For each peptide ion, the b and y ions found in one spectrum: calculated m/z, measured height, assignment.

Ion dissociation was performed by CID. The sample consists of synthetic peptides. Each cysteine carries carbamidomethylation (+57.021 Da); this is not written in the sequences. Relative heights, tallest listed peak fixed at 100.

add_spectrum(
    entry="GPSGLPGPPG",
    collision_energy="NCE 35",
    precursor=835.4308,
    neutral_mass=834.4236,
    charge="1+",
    peaks=[(424.219, 100, "y5"), (270.145, 28, "y3"), (566.293, 11, "b7"), (663.346, 4, "b8"), (327.166, 3, "y4"), (509.272, 3, "b6"), (537.303, 3, "y6"), (760.399, 2, "b9"), (412.219, 1, "b5")]
)

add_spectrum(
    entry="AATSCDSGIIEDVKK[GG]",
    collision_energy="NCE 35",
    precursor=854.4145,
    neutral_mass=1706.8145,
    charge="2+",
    peaks=[(845.473, 100, "y6"), (732.389, 82, "y5"), (488.319, 48, "y3"), (783.377, 41, "y13^2"), (603.346, 39, "y4"), (389.251, 33, "y2"), (1102.610, 31, "y9"), (958.557, 27, "y7"), (818.896, 24, "y14^2"), (1015.578, 24, "y8"), (1217.637, 20, "y10"), (976.440, 18, "b10"), (693.251, 17, "b7"), (1220.510, 17, "b12"), (1319.578, 16, "b13"), (261.156, 13, "y1"), (1105.483, 12, "b11"), (606.219, 11, "b6"), (863.356, 10, "b9"), (1377.668, 9, "y11"), (1447.673, 9, "b14"), (689.338, 5, "y11^2"), (750.272, 5, "b8"), (1464.700, 5, "y12"), (724.340, 3, "b14^2"), (331.161, 2, "b4"), (491.192, 2, "b5"), (551.809, 2, "y9^2"), (244.129, 1, "b3"), (479.782, 1, "y7^2"), (508.293, 1, "y8^2"), (1565.748, 1, "y13")]
)

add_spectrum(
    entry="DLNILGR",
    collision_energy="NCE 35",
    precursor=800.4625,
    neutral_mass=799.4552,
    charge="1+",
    peaks=[(685.436, 100, "y6"), (343.161, 9, "b3"), (456.245, 8, "b4"), (569.329, 3, "b5"), (572.352, 3, "y5"), (458.309, 2, "y4"), (345.224, 1, "y3"), (626.351, 1, "b6")]
)

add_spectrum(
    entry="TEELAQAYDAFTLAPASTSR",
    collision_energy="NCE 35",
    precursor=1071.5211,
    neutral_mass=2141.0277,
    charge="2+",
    peaks=[(618.321, 100, "y6"), (689.358, 93, "y7"), (903.489, 31, "y9"), (1524.722, 26, "b14"), (1453.685, 24, "b13"), (802.442, 17, "y8"), (1236.622, 16, "y12"), (1399.685, 16, "y13"), (1050.558, 15, "y10"), (1239.553, 11, "b11"), (1121.595, 9, "y11"), (1470.722, 9, "y14"), (743.357, 5, "b7"), (906.420, 5, "b8"), (1021.447, 5, "b9"), (1340.600, 5, "b12"), (1598.781, 5, "y15"), (672.320, 4, "b6"), (1092.484, 4, "b10"), (450.231, 3, "y4"), (525.783, 2, "y10^2"), (544.261, 2, "b5"), (956.476, 2, "y18^2"), (1669.818, 2, "y16"), (521.268, 1, "y5")]
)

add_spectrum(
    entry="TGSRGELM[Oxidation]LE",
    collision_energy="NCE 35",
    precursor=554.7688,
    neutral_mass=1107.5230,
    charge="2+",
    peaks=[(481.242, 100, "b9^2"), (848.393, 72, "b8"), (424.700, 40, "b8^2"), (261.145, 37, "y2"), (701.358, 27, "b7"), (408.180, 18, "y3"), (961.477, 18, "b9"), (588.274, 15, "b6"), (521.264, 11, "y4"), (402.210, 5, "b4"), (475.734, 4, "y8^2"), (504.245, 4, "y9^2"), (459.231, 3, "b5"), (707.328, 2, "y6"), (950.461, 2, "y8"), (863.429, 1, "y7")]
)

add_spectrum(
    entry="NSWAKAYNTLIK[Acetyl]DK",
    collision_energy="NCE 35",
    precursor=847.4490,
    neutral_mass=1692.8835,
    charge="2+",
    peaks=[(1107.604, 100, "y9"), (1036.485, 72, "b9"), (1235.699, 42, "y10"), (658.331, 37, "b6"), (432.245, 36, "y3"), (746.912, 36, "y12^2"), (1306.737, 36, "y11"), (873.504, 25, "y7"), (388.162, 22, "b3"), (821.394, 21, "b7"), (1262.653, 20, "b11"), (1547.785, 18, "b13"), (545.329, 17, "y4"), (790.428, 15, "y13^2"), (459.199, 14, "b4"), (1432.758, 14, "b12"), (618.353, 13, "y10^2"), (759.461, 13, "y6"), (653.872, 10, "y11^2"), (935.437, 10, "b8"), (587.294, 8, "b5"), (774.396, 8, "b13^2"), (1149.569, 7, "b10"), (262.140, 5, "y2"), (575.288, 5, "b10^2"), (631.830, 5, "b11^2"), (468.222, 3, "b8^2"), (518.787, 3, "y8^2"), (411.201, 2, "b7^2"), (437.256, 2, "y7^2"), (554.306, 2, "y9^2"), (1492.816, 2, "y12")]
)

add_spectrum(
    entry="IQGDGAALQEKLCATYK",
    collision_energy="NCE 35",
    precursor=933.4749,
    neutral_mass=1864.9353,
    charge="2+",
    peaks=[(726.879, 100, "y13^2"), (812.904, 79, "y15^2"), (1140.572, 34, "y9"), (1324.693, 31, "y11"), (1012.513, 28, "y8"), (755.376, 27, "y6"), (883.471, 27, "y7"), (1253.656, 27, "y10"), (1452.752, 21, "y13"), (642.292, 20, "y5"), (1624.800, 17, "y15"), (876.933, 15, "y16^2"), (1224.658, 14, "b12"), (482.261, 10, "y4"), (784.393, 10, "y14^2"), (983.479, 10, "b10"), (1556.774, 9, "b15"), (613.294, 8, "b7"), (411.224, 7, "y3"), (1455.726, 7, "b14"), (310.176, 6, "y2"), (414.198, 6, "b4"), (728.367, 6, "b14^2"), (854.437, 6, "b9"), (1384.689, 6, "b13"), (1395.730, 6, "y12"), (698.369, 5, "y12^2"), (860.422, 5, "b16^2"), (662.850, 4, "y11^2"), (1111.574, 4, "b11"), (570.790, 3, "y9^2"), (627.332, 3, "y10^2"), (778.891, 3, "b15^2"), (1719.837, 3, "b16"), (542.257, 2, "b6"), (556.291, 2, "b11^2"), (1567.778, 2, "y14"), (692.848, 1, "b13^2")]
)

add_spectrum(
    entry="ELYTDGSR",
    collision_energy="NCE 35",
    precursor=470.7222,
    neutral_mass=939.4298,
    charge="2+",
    peaks=[(535.247, 100, "y5"), (434.199, 93, "y4"), (349.659, 66, "y6^2"), (319.172, 55, "y3"), (698.310, 43, "y6"), (243.134, 16, "b2"), (262.151, 13, "y2"), (175.119, 8, "y1"), (406.197, 7, "b3"), (507.245, 3, "b4"), (622.272, 2, "b5"), (679.293, 1, "b6"), (766.325, 1, "b7")]
)

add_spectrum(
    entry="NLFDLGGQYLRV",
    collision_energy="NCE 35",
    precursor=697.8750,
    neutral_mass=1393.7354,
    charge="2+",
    peaks=[(639.336, 100, "b11^2"), (792.436, 87, "y7"), (1167.616, 39, "y10"), (1020.547, 38, "y9"), (735.415, 31, "y6"), (603.314, 28, "b5"), (584.311, 27, "y10^2"), (550.335, 26, "y4"), (274.187, 25, "y2"), (905.520, 23, "y8"), (375.203, 21, "b3"), (1121.563, 21, "b10"), (490.230, 15, "b4"), (387.271, 12, "y3"), (660.335, 12, "b6"), (845.415, 11, "b8"), (228.134, 9, "b2"), (678.393, 7, "y5"), (1008.479, 7, "b9"), (640.854, 4, "y11^2"), (453.264, 2, "y8^2"), (717.357, 2, "b7")]
)

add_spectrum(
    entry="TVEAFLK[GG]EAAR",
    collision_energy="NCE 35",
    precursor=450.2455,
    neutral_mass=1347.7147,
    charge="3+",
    peaks=[(574.807, 100, "y9^2"), (201.123, 20, "b2"), (344.690, 11, "y5^2"), (401.203, 11, "b4"), (510.285, 9, "y8^2"), (688.374, 8, "y5"), (317.193, 7, "y3"), (474.767, 7, "y7^2"), (624.341, 5, "y10^2"), (175.119, 4, "y1"), (446.236, 4, "y4"), (246.156, 3, "y2"), (548.271, 3, "b5"), (552.290, 3, "b9^2"), (330.166, 2, "b3"), (516.772, 2, "b8^2"), (661.356, 2, "b6"), (801.458, 1, "y6")]
)

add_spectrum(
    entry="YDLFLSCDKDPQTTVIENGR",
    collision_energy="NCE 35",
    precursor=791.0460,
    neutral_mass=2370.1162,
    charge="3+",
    peaks=[(588.310, 100, "y5"), (557.796, 42, "y10^2"), (860.402, 35, "y15^2"), (687.378, 31, "y6"), (1257.546, 27, "b10"), (916.944, 24, "y16^2"), (889.474, 23, "y8"), (892.414, 23, "b15^2"), (475.226, 18, "y4"), (842.880, 15, "b14^2"), (990.478, 15, "y17^2"), (741.832, 13, "b12^2"), (816.886, 12, "y14^2"), (652.334, 10, "b5"), (948.956, 10, "b16^2"), (1047.020, 8, "y18^2"), (346.183, 7, "y3"), (392.182, 6, "b3"), (539.250, 6, "b4"), (739.366, 6, "b6"), (1014.424, 5, "b8"), (677.803, 4, "b11^2"), (736.871, 4, "y13^2"), (899.397, 4, "b7"), (1017.532, 4, "y9"), (1114.585, 4, "y10"), (571.763, 3, "b9^2"), (629.276, 3, "b10^2"), (679.357, 3, "y12^2"), (1013.477, 3, "b17^2"), (1070.499, 3, "b18^2"), (1142.519, 3, "b9"), (279.098, 2, "b2"), (615.310, 2, "y11^2"), (1099.010, 2, "b19^2"), (1104.534, 2, "y19^2"), (1482.657, 2, "b12")]
)

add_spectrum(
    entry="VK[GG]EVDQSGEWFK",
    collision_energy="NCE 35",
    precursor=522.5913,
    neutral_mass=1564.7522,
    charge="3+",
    peaks=[(666.325, 100, "y5"), (441.211, 74, "y7^2"), (753.357, 71, "y6"), (407.209, 57, "b6^2"), (450.725, 50, "b7^2"), (685.352, 33, "b5"), (343.179, 32, "b5^2"), (377.182, 27, "y6^2"), (570.325, 22, "b4"), (480.261, 17, "y3"), (710.331, 16, "b11^2"), (498.725, 14, "y8^2"), (609.303, 13, "y4"), (813.410, 12, "b6"), (294.181, 10, "y2"), (471.256, 10, "b3"), (479.235, 10, "b8^2"), (636.796, 10, "b10^2"), (333.666, 9, "y5^2"), (342.214, 9, "b2"), (543.757, 8, "b9^2"), (612.780, 7, "y10^2"), (548.259, 4, "y9^2"), (733.849, 4, "y11^2"), (881.415, 4, "y7"), (285.666, 1, "b4^2")]
)